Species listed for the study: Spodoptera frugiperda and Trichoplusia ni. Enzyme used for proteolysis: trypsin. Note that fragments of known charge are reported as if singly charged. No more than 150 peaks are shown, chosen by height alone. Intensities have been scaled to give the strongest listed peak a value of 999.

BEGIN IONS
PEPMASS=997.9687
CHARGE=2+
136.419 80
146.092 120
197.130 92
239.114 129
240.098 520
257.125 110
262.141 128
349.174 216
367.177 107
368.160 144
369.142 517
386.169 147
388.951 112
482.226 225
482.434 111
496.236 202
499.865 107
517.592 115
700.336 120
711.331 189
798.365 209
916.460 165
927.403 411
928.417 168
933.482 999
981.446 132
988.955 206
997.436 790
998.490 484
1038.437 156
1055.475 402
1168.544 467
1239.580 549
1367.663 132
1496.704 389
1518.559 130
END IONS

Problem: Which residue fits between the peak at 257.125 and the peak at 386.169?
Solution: The difference is 129.044, which corresponds to glutamate (E), residue mass 129.043.

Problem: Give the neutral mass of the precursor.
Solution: Mass (neutral) 1993.923 Da, computed as (m/z − 1.00728) × 2.

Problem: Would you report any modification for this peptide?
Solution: Negative.

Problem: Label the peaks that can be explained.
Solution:
- 262.141: y2
- 349.174: y3
- 496.236: y4
- 711.331: y6
- 798.365: y7
- 927.403: y8
- 1055.475: y9
- 1168.544: y10
- 1239.580: y11
- 1367.663: y12
- 1496.704: y13
- 257.125: b2
- 386.169: b3
- 1038.437: y9-NH3
- 239.114: b2-H2O
- 240.098: b2-NH3
- 368.160: b3-H2O
- 369.142: b3-NH3
- 482.226: b4-NH3
- 988.955: precursor-H2O^2

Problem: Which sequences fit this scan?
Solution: {"QQELEQALQESSQFSDK": 0.99}

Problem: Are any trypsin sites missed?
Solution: Zero missed sites.

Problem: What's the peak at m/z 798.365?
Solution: That's y7 at m/z 798.365, in other words the last 7 residues (SSQFSDK), charge 1+.

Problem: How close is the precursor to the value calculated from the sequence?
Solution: Theoretical m/z 997.9687; mass error 0.0 ppm.

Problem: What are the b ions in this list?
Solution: b2 and b3.